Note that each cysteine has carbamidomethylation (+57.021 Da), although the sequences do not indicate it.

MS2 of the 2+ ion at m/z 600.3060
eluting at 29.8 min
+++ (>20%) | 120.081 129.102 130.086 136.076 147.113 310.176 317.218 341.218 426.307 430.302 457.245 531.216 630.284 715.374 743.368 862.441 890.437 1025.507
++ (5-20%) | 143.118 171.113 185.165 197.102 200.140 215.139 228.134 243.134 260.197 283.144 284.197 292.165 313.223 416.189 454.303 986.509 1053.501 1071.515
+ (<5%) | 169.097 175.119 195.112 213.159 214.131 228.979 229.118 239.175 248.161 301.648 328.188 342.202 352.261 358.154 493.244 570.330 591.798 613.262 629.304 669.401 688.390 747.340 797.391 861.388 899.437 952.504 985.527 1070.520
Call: GRSDDVIFYK (very high, 99%)
Modifications: none
Formula: C54H82N14O17
Monoisotopic mass: 1198.5982 Da
Bonds covered: 7 of 9
Precursor neutral mass: 1198.597 Da
Order not fixed by the main ion series: G1-R2, S3-D4
Fragment assignments:
| m/z | ion |
|---|---|
| 743.368 | b7 |
| 136.076 | Imm-Y |
| 120.081 | Imm-F |
| 147.113 | y1 |
| 890.437 | b8 |
| 630.284 | b6 |
| 129.102 | y1-H2O |
| 310.176 | y2 |
| 531.216 | b5 |
| 862.441 | a8 |
| 130.086 | y1-NH3 |
| 715.374 | a7 |
| 1025.507 | a9 |
| 457.245 | y3 |
| 1053.501 | b9 |
| 185.165 | internal-VI-CO |
| 416.189 | b4 |
| 292.165 | y2-H2O |
| 197.102 | b2-NH3 |
| 213.159 | internal-VI |
| 669.401 | y5 |
| 613.262 | b6-NH3 |
| 214.131 | b2 |
| 591.798 | precursor-NH3(2+) |
| 328.188 | internal-DVI |
| 570.330 | y4 |

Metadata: Experimental condition: organism: Metallosphaera javensis and Candidatus Micrarchaeota ARM-1; material: whole cells; treatment: co-culture with symbiont ARM-1. Digestion was done with trypsin. Spectra were recorded on Orbitrap Exploris 480 using HCD fragmentation.